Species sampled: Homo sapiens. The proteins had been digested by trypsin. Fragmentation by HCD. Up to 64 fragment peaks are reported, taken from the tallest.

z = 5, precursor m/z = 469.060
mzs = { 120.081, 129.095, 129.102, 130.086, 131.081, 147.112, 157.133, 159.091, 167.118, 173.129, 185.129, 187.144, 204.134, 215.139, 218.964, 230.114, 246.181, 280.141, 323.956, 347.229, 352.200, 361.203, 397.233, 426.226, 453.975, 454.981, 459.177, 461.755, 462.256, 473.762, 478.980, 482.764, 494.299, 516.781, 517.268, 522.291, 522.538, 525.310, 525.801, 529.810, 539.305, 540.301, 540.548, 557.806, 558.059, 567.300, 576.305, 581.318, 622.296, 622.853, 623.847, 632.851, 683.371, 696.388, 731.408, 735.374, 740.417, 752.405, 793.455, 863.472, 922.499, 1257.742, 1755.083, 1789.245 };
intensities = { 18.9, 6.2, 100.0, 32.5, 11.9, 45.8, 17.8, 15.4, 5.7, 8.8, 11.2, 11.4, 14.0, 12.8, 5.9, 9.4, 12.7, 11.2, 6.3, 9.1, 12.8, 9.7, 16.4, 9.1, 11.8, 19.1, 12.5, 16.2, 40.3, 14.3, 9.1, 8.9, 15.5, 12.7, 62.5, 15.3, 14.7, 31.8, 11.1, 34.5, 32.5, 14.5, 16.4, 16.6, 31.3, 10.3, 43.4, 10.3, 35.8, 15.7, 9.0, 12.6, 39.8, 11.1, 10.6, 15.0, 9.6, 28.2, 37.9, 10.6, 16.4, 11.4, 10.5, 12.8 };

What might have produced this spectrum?
LAAHDNLKLTITQEGNKFTVK
Confidence in the match: probable
Lower-ranked matches: nothing close

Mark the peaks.
y(1) (147.11) | y(2) (246.18) | y(3) (347.23) | y(4) (494.30) | y(7) (793.46) | y(7)++ (397.23) | y(8) (922.50) | y(8)++ (461.76) | y(10)++ (576.31) | y(11)++ (632.85) | y(12)++ (683.37) | b(2) (185.13) | b(6) (622.30) | b(7) (735.37) | b(8) (863.47) | b(10)++ (539.31) | y(1)-H2O (129.10) | y(1)-NH3 (130.09) | y(9)-H2O++ (516.78) | y(9)-NH3++ (517.27) | y(10)-H2O++ (567.30) | y(11)-H2O++ (623.85) | y(13)-NH3++ (731.41) | b(2)-H2O (167.12) | a(2) (157.13) | int. LT-CO (187.14) | int. LT (215.14) | int. TQ (230.11) | int. AAH (280.14) | imm(F) (120.08)

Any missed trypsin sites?
Cleavage did not occur after K8 and K17; the total is 2.

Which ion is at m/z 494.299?
m/z 494.299 is assigned as y(4), that is, the last 4 residues (FTVK), charge 1+.

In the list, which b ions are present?
b2, b6, b7, b8 and b10.

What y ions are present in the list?
y1, y2, y3, y4, y7, y8, y10, y11 and y12.